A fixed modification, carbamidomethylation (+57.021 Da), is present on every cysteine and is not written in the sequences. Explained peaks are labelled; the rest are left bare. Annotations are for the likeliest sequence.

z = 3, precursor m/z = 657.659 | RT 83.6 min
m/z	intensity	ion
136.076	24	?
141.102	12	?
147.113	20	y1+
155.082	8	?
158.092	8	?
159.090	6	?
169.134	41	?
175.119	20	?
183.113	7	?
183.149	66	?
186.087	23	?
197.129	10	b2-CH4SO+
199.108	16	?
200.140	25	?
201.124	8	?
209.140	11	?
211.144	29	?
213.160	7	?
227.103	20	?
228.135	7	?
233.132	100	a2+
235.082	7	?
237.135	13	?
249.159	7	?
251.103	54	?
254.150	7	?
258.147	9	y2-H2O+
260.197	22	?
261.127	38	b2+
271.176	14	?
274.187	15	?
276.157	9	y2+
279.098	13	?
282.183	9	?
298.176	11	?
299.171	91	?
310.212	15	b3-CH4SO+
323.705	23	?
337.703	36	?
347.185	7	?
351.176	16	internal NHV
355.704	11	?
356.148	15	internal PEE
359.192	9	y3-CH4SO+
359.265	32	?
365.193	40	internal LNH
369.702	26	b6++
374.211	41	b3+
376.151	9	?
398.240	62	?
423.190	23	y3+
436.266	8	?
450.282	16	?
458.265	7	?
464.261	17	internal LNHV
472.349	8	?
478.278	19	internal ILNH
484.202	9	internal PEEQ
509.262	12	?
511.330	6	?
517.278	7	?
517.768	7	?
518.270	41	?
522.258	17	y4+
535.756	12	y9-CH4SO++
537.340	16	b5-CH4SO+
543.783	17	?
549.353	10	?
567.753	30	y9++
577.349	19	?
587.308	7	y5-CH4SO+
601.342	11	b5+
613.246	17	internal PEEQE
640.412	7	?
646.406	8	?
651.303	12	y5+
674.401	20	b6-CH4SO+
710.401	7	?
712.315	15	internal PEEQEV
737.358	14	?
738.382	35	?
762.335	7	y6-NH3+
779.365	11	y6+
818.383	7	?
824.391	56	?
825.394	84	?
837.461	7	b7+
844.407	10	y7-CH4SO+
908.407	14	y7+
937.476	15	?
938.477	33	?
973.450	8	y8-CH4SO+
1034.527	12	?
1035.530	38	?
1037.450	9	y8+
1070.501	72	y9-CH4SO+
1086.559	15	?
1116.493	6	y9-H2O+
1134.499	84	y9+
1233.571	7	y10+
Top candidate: M(+15.99)LILNHVPEEQEVM(+15.99)EK (confidence 0.99)
Mods: oxidation on M1 and oxidation on M14
Formula: C84H139N21O29S2
Matched intensity: 39%
Bond coverage: 13 of 15
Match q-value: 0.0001
Protein's organism: Caenorhabditis elegans
Looks chimeric with: DYPLSGYNEVR, charge 2, m/z 656.81; its peaks: 175.119 [y1+]; 274.187 [y2+]; 279.098 [b2+]; 376.151 [b3+]; 737.358 [y6+]; 824.391 [y7+]; 937.476 [y8+]; 1034.527 [y9+]

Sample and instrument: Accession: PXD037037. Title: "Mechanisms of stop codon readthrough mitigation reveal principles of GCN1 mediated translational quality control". The study covers Caenorhabditis elegans and Homo sapiens. Proteolysis: trypsin. Which instrument and fragmentation? Q Exactive HF and HCD.